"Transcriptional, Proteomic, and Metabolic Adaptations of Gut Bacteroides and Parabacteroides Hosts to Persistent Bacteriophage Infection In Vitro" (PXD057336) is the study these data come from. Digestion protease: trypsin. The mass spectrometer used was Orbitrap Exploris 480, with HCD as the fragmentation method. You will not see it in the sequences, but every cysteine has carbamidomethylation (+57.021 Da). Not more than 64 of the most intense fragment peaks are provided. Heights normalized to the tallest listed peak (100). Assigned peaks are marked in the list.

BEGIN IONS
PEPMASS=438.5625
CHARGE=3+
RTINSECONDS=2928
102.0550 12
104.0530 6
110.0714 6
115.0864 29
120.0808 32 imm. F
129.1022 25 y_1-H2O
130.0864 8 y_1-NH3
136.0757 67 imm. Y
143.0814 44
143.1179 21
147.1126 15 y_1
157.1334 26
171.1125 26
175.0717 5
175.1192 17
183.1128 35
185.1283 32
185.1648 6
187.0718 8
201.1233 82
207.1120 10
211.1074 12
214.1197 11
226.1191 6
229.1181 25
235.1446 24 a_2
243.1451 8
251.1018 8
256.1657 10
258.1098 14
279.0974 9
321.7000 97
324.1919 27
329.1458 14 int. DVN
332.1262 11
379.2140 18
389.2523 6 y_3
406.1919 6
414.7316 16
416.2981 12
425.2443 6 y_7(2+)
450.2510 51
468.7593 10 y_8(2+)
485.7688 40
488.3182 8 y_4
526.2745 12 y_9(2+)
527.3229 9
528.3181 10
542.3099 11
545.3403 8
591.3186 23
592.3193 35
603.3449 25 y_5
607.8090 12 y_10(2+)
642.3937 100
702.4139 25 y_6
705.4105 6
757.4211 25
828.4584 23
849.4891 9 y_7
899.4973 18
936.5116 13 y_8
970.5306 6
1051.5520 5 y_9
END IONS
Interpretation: VYDSFVDVNKK
Certainty: 99%
Formula: C60H92N14O19
Theoretical neutral mass: 1312.6663 Da
Share of listed intensity explained: 24%
Observed mass: 1312.666 Da